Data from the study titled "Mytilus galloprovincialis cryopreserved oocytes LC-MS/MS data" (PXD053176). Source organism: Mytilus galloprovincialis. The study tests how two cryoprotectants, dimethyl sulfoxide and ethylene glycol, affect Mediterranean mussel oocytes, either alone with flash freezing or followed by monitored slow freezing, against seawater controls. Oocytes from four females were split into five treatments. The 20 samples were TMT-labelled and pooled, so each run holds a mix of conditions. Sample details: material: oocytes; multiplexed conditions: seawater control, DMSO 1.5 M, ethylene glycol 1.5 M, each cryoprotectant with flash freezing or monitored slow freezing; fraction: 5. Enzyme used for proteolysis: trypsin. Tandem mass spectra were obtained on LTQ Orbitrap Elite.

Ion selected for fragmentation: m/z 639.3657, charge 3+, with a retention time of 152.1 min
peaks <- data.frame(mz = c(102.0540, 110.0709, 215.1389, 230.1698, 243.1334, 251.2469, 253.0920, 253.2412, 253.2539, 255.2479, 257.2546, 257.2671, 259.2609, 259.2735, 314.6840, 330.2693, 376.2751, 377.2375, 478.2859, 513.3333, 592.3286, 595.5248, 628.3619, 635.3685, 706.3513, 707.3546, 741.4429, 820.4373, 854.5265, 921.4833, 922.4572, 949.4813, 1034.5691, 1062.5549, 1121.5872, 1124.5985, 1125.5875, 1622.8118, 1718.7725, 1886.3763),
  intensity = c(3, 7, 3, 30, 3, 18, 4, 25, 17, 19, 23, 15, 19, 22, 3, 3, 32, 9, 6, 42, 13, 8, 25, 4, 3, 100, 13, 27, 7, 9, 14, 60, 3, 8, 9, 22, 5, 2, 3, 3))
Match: [+229.1629]-FTNDIEIIIDHK[+229.1629] [very high, 99%]
Modifications: a TMT 6/10/11-plex tag on the N-terminus and a TMT 6/10/11-plex tag on K12; Molecular formula: C82[13C]8H144N18[15N]2O25; Calculated mass: 1915.0821 Da; Precursor mass error: -3.5 ppm; Share of listed intensity explained: 64%; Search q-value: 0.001; Peptide ends: one end was not made by the enzyme; Residues whose order the peaks leave open: none
Peak annotations:
376.2751	y1
513.3333	y2
628.3619	y3
314.6840	y3++
741.4429	y4
854.5265	y5
377.2375	b1
478.2859	b2
592.3286	b3
707.3546	b4
820.4373	b5
949.4813	b6
1062.5549	b7
921.4833	a6
1034.5691	a7
215.1389	int. IE-CO
243.1334	int. IE
253.0920	int. DH
102.0540	E immonium
110.0709	H immonium
230.1698	intact tag